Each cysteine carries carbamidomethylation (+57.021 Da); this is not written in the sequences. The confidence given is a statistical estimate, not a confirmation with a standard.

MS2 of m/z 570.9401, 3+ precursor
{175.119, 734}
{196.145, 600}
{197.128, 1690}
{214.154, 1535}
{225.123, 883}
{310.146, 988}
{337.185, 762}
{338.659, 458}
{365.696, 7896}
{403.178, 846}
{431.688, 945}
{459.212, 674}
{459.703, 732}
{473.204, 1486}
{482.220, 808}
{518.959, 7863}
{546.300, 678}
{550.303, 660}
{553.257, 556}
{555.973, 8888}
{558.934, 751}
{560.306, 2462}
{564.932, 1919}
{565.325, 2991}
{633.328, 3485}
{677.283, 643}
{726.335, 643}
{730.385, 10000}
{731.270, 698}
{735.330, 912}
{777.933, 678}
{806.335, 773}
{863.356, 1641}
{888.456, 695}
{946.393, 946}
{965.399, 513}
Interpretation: QLEEHGEGTPSK[GG]ER
Probability correct: 90%
Mods: a diglycine remnant of ubiquitin on K12; Chemical formula: C69H111N23O28; Calculated mass: 1709.7969 Da; Explained intensity: 53%; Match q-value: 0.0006; Residues the ladder does not order: Q1-L2, E3-E7, G8-T9, K12-E13
Fragment matches: 175.119 -> y1, 214.154 -> a2, 225.123 -> b2-NH3, 310.146 -> b5-H2O^2, 338.659 -> b6-H2O^2, 365.696 -> y5^2, 403.178 -> b7-H2O^2, 431.688 -> b8-H2O^2, 482.220 -> b4-H2O, 546.300 -> y3, 564.932 -> prec-H2O^3, 633.328 -> y4, 677.283 -> b6-NH3, 726.335 -> y12-H2O^2, 730.385 -> y5, 735.330 -> y12^2, 806.335 -> b7-NH3, 863.356 -> b8-NH3, 888.456 -> y7

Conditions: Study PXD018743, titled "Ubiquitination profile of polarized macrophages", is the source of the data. This sample is of Mus musculus origin. Digestion protease: trypsin. The fragmentation method was HCD, and the measurements were made on Q Exactive.